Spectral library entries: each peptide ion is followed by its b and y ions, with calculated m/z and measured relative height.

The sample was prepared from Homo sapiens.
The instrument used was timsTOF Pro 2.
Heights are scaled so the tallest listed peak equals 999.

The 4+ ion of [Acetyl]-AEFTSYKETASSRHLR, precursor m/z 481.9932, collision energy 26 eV
390.166 74 b3
413.736 419 y7²⁺
425.262 385 y3
435.206 169 b7²⁺
464.260 81 y8²⁺
528.781 999 y9²⁺
592.828 338 y10²⁺
674.360 364 y11²⁺
717.876 290 y12²⁺
768.400 351 y13²⁺
819.381 270 b14²⁺
1056.554 257 y9

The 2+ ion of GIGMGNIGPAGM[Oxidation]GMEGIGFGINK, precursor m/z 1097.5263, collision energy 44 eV
261.156 735 y2
635.351 676 y6
643.323 764 b7
797.397 294 b9
805.457 999 y8
934.499 646 y9
1065.540 617 y10
1122.561 970 y11
1129.513 294 b13
1326.618 294 y13
1389.596 764 b15
1494.708 852 y15
1551.729 793 y16

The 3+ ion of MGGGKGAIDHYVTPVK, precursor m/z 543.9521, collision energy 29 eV
343.234 631 y3
394.192 434 b9²⁺
422.240 396 y7²⁺
444.282 405 y4
462.721 999 b10²⁺
543.350 415 y5
544.253 895 b11²⁺
559.266 226 b7
593.787 283 b12²⁺
600.325 519 y11²⁺
644.311 744 b13²⁺
664.372 283 y12²⁺
692.838 104 b14²⁺
692.883 735 y13²⁺
706.413 113 y6
749.904 207 y15²⁺
787.377 386 b9
924.436 226 b10
958.499 94 y8
1087.499 207 b11
1186.567 207 b12
1199.642 320 y11